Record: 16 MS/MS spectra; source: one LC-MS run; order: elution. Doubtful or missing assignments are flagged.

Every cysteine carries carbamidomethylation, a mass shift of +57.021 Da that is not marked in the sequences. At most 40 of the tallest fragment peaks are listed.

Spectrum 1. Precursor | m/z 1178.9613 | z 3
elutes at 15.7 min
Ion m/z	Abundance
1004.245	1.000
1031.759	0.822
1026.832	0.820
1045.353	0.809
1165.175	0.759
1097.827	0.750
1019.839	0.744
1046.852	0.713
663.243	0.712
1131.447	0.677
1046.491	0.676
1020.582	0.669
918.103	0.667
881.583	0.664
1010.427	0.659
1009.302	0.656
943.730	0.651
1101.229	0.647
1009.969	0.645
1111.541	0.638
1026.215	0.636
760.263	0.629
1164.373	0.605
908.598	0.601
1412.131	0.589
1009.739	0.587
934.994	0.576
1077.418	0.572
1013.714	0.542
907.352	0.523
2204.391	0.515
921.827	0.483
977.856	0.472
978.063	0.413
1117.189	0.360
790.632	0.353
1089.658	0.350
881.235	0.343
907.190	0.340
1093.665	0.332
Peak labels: no ion series assigned
Shortlist: no reliable match
Measured neutral mass: 3533.862 Da

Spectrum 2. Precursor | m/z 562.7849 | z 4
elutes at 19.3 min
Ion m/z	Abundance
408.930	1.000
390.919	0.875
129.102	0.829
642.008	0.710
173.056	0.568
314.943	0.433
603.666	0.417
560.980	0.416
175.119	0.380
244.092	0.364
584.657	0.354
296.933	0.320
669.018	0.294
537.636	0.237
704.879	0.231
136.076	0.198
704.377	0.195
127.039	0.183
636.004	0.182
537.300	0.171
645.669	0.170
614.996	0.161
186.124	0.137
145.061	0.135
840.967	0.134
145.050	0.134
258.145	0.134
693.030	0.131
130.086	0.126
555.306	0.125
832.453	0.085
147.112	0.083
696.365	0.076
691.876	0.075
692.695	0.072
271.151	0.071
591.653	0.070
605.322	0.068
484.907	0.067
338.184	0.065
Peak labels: no ion series assigned
Shortlist: no reliable match
Measured neutral mass: 2247.110 Da

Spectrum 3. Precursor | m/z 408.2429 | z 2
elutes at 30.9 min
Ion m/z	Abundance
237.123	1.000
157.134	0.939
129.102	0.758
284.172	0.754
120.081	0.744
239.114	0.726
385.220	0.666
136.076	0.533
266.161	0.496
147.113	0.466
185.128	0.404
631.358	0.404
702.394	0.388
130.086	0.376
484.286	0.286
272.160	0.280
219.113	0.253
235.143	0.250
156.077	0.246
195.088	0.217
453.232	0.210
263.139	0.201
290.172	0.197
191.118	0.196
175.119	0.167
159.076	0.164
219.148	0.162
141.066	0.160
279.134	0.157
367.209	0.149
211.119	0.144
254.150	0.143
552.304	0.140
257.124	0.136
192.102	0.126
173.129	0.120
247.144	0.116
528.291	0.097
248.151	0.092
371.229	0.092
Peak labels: y(1) = 147.113 | y(2) = 284.172 | y(3) = 385.220 | y(4) = 484.286 | y(5) = 631.358 | y(6) = 702.394 | b(2) = 185.128 | y(1)-H2O = 129.102 | y(1)-NH3 = 130.086 | y(2)-H2O = 266.161 | y(3)-H2O = 367.209 | a(2) = 157.134 | int. AF-CO = 191.118 | int. TH-CO = 211.119 | int. AF = 219.113 | int. FV-CO = 219.148 | int. TH = 239.114 | int. FV = 247.144 | imm F = 120.081
Shortlist:
* IAFVTHK | secure
Calculated monoisotopic mass: 814.4701 Da | Taxon: Treponema denticola | Measured neutral mass: 814.471 Da | Order taken from the database: none

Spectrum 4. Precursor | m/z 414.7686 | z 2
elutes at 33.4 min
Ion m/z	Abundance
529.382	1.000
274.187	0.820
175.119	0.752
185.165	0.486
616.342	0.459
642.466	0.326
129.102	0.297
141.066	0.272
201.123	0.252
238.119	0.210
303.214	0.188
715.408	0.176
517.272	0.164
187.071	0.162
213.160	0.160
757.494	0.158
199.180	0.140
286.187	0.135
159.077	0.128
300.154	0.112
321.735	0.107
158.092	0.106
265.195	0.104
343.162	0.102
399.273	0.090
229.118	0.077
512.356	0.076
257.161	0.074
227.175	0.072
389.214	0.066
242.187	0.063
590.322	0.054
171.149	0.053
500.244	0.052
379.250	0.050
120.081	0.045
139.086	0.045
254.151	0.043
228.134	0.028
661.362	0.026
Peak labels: y(1) = 175.119 | y(2) = 303.214 | y(4) = 529.382 | y(4)++ = 265.195 | y(5) = 642.466 | y(5)++ = 321.735 | y(6) = 757.494 | y(6)++ = 379.250 | b(2) = 187.071 | b(3) = 300.154 | y(1)-NH3 = 158.092 | y(2)-NH3 = 286.187 | y(3)-NH3 = 399.273 | y(4)-NH3 = 512.356 | a(2) = 159.077 | int. IL-CO = 199.180 | int. DI-CO = 201.123 | int. IL = 227.175 | int. DI = 229.118 | int. LK = 242.187
Shortlist:
* ADILLKR | favoured
Measured neutral mass: 827.523 Da

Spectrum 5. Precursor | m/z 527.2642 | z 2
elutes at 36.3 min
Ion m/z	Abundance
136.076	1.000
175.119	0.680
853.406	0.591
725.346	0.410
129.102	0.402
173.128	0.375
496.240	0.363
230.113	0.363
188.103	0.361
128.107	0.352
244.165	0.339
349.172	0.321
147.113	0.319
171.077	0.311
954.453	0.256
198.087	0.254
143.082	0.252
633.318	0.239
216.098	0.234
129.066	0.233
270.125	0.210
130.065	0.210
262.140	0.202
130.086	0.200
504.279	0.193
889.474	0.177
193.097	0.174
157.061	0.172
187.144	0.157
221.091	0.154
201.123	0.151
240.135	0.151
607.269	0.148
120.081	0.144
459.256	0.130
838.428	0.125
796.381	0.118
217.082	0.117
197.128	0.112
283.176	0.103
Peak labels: y(1) = 175.119 | y(4) = 504.279 | y(5) = 633.318 | y(6) = 796.381 | y(7) = 853.406 | y(8) = 954.453 | b(2) = 201.123 | b(3)-H2O = 240.135 | a(2) = 173.128 | imm Y = 136.076
Shortlist:
* VTGYETLDR | secure
Calculated monoisotopic mass: 1052.5138 Da | Taxon: Treponema denticola | Measured neutral mass: 1052.514 Da | Order taken from the database: T6-D8
Likely also present: NTITQFSDK (2+), giving y(1) = 147.113 | b(2) = 216.098 | y(2) = 262.140 | y(3) = 349.172 | y(4) = 496.240 | y(6) = 725.346 | y(7) = 838.428

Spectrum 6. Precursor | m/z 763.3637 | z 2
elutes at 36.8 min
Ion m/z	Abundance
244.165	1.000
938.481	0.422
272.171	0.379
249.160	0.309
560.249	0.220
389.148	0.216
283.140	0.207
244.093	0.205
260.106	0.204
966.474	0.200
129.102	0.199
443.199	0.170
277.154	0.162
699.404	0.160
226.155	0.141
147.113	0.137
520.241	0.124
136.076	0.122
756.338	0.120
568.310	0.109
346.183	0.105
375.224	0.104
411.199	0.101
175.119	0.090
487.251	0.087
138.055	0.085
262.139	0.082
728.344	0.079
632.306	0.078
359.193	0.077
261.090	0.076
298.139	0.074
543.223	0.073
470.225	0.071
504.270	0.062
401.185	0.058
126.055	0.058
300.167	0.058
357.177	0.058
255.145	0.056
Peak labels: no ion series assigned
Shortlist: not identified
Measured neutral mass: 1524.713 Da

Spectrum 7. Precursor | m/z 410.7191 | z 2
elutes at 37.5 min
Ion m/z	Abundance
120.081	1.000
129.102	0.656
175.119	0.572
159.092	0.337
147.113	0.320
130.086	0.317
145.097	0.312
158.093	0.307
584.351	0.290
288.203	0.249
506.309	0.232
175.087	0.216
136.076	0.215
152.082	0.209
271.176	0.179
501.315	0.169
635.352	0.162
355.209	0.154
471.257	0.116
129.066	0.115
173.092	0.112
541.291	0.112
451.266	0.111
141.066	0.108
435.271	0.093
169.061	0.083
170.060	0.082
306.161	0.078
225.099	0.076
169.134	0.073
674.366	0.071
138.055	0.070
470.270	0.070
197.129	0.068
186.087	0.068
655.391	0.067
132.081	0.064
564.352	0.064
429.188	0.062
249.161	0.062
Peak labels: y(1) = 175.119 | y(2) = 288.203 | y(3) = 435.271 | y(4) = 506.309 | y(5) = 635.352 | b(2) = 186.087 | y(2)-NH3 = 271.176 | b(2)-NH3 = 169.061 | a(2) = 158.093 | imm F = 120.081
Shortlist:
* NAEAFIR | probable
Calculated monoisotopic mass: 819.4239 Da | Taxon: Treponema denticola | Measured neutral mass: 819.424 Da | Order taken from the database: N1-A2

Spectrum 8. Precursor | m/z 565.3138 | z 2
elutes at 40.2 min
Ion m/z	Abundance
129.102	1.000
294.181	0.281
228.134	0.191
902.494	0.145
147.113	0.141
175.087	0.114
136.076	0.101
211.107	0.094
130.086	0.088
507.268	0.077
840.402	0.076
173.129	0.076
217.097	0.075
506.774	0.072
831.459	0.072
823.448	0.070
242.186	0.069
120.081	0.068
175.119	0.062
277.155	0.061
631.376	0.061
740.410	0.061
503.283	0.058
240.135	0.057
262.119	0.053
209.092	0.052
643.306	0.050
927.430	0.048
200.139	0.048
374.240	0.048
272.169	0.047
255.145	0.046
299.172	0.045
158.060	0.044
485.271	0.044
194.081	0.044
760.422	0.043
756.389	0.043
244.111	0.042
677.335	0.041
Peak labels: y(1) = 147.113 | y(3) = 374.240 | y(4) = 503.283 | b(2) = 200.139 | b(7) = 756.389 | y(1)-H2O = 129.102 | y(1)-NH3 = 130.086 | y(2)-H2O = 242.186 | y(4)-H2O = 485.271 | b(5)-NH3++ = 277.155
Shortlist:
* KAQELGENIK | probable
Calculated monoisotopic mass: 1128.6139 Da | Taxon: Treponema denticola | Measured neutral mass: 1128.613 Da | Order taken from the database: K1-A2, Q3-G6, N8-I9

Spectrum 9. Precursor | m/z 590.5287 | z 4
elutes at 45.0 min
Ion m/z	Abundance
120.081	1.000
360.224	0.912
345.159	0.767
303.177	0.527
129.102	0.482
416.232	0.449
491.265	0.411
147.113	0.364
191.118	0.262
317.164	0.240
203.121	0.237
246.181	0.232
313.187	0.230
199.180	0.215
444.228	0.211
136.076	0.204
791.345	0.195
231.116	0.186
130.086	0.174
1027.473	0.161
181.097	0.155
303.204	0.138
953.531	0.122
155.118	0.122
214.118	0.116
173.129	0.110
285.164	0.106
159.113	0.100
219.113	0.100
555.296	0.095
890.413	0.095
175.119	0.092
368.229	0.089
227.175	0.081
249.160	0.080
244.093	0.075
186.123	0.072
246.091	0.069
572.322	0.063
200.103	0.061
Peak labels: no ion series assigned
Shortlist: unassigned
Measured neutral mass: 2358.086 Da

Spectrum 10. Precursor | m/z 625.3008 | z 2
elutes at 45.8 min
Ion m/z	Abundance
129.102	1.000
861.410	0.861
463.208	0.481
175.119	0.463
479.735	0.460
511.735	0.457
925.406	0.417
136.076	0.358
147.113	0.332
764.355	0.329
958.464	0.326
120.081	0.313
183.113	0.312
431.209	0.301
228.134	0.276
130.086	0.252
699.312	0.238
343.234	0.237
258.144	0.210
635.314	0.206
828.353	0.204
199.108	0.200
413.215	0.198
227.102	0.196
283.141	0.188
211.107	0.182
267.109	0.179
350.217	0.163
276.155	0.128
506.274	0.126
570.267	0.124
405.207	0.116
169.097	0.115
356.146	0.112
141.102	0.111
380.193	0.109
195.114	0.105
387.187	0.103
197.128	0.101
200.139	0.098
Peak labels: y(1) = 175.119 | y(4) = 570.267 | y(5) = 699.312 | y(6) = 828.353 | y(7) = 925.406 | y(7)++ = 463.208 | y(8)++ = 511.735 | b(2) = 228.134 | y(4)-CH4SO = 506.274 | y(5)-CH4SO = 635.314 | y(6)-CH4SO = 764.355 | y(7)-CH4SO = 861.410 | y(7)-CH4SO++ = 431.209 | y(8)-CH4SO = 958.464 | y(8)-CH4SO++ = 479.735 | b(2)-NH3 = 211.107 | a(2) = 200.139 | int. PEE = 356.146 | imm F = 120.081
Shortlist:
* LNPPEEFM(ox)TR | probable
Calculated monoisotopic mass: 1248.5809 Da | Taxon: Treponema denticola | Measured neutral mass: 1248.587 Da | Order taken from the database: L1-N2, F7-T9

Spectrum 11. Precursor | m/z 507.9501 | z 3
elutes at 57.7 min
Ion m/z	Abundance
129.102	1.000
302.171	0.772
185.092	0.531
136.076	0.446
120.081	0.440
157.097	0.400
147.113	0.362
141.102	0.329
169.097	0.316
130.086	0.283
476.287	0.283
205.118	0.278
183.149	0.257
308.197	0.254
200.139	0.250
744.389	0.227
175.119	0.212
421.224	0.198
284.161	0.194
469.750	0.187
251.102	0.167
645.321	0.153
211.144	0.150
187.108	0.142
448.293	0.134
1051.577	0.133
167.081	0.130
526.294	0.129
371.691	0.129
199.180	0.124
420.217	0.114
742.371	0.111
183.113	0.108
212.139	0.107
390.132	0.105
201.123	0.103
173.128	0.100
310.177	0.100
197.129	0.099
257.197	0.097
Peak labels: no ion series assigned
Shortlist: unidentified
Measured neutral mass: 1520.828 Da

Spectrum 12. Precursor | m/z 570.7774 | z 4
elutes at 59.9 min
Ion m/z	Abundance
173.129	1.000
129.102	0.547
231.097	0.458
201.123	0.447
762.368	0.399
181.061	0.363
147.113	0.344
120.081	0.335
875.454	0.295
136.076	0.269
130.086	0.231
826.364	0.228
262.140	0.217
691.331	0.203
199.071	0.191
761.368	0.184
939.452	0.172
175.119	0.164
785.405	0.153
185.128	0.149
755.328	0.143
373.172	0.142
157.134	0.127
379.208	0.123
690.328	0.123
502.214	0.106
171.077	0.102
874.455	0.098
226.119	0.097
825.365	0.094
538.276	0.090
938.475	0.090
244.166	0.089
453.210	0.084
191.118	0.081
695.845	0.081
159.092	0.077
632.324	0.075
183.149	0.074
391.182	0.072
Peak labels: no ion series assigned
Shortlist: not identified
Measured neutral mass: 2279.080 Da

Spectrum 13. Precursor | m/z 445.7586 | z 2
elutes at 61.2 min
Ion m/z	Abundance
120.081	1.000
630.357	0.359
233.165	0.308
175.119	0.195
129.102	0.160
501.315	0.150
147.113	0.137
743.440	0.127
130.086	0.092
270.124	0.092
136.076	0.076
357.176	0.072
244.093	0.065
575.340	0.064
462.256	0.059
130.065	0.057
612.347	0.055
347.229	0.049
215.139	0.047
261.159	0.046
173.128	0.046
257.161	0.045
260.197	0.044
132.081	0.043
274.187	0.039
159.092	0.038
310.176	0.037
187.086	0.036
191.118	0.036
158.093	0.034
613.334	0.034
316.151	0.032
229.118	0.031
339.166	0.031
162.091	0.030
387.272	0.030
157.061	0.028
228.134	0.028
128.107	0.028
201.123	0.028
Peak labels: y(1) = 175.119 | y(2) = 274.187 | y(3) = 387.272 | y(4) = 501.315 | y(5) = 630.357 | y(6) = 743.440 | b(2) = 261.159 | y(1)-NH3 = 158.093 | y(2)-NH3 = 257.161 | y(5)-H2O = 612.347 | y(5)-NH3 = 613.334 | a(2) = 233.165 | int. NL = 228.134 | int. EN = 244.093 | int. LEN-H2O = 339.166 | int. LEN = 357.176 | imm F = 120.081
Shortlist:
* FLENLVR | secure
Calculated monoisotopic mass: 889.5022 Da | Taxon: Treponema denticola | Measured neutral mass: 889.503 Da | Order taken from the database: none

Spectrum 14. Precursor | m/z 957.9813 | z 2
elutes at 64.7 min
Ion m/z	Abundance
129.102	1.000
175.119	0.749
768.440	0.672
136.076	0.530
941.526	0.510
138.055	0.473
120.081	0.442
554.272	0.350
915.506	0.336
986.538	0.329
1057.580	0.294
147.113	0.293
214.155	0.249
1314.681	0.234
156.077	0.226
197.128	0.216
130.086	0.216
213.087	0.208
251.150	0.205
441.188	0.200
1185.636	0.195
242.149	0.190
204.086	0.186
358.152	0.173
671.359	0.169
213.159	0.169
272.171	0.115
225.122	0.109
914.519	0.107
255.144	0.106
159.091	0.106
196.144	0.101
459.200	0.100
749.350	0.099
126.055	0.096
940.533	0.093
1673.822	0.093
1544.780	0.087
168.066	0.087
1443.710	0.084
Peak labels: no ion series assigned
Shortlist: no peptide assigned
Measured neutral mass: 1913.948 Da

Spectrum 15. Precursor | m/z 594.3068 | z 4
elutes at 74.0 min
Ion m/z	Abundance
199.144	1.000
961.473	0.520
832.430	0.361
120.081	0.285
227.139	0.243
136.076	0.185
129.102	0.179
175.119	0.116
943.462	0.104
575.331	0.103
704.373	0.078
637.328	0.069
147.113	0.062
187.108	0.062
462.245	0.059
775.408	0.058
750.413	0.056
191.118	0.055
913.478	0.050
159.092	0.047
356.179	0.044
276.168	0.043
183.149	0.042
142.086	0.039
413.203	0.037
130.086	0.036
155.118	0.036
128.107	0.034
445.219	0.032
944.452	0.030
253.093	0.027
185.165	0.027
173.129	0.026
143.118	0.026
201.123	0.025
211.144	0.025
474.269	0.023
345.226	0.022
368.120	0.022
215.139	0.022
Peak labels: no ion series assigned
Shortlist: no reliable match
Measured neutral mass: 2373.198 Da

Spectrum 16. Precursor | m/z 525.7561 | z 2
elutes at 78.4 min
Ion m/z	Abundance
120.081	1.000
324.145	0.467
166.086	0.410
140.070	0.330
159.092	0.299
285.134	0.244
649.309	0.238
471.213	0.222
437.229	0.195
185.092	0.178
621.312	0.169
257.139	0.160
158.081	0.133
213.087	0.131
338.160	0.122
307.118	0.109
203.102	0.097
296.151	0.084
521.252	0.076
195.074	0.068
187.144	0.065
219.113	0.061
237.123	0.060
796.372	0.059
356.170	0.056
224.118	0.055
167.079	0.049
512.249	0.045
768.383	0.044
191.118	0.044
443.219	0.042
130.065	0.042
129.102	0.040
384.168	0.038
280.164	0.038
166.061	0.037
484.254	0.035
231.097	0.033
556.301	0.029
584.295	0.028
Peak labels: y(1) = 166.086 | y(2) = 237.123 | y(4) = 521.252 | b(2) = 231.097 | b(7)++ = 443.219 | y(2)-H2O = 219.113 | b(2)-H2O = 213.087 | b(4)-H2O = 512.249 | b(5)-H2O = 649.309 | b(6)-H2O = 796.372 | a(2) = 203.102 | int. HF-CO = 257.139 | int. HF = 285.134 | int. WH-CO = 296.151 | int. WH = 324.145 | int. HFA = 356.170 | int. LWH = 437.229 | int. WHF = 471.213 | int. LWHF = 584.295 | imm F = 120.081 | imm W = 159.092
Shortlist:
* ETLWHFAF | favoured
Measured neutral mass: 1049.498 Da

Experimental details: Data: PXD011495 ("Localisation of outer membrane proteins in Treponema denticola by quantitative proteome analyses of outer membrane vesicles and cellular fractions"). In terms of species, the sample is from Treponema denticola ATCC 35405. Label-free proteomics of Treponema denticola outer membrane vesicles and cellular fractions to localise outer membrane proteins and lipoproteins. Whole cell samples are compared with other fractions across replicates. The sample: strain: ATCC 35405. Proteolysis: trypsin. Note that the instrument was Q Exactive.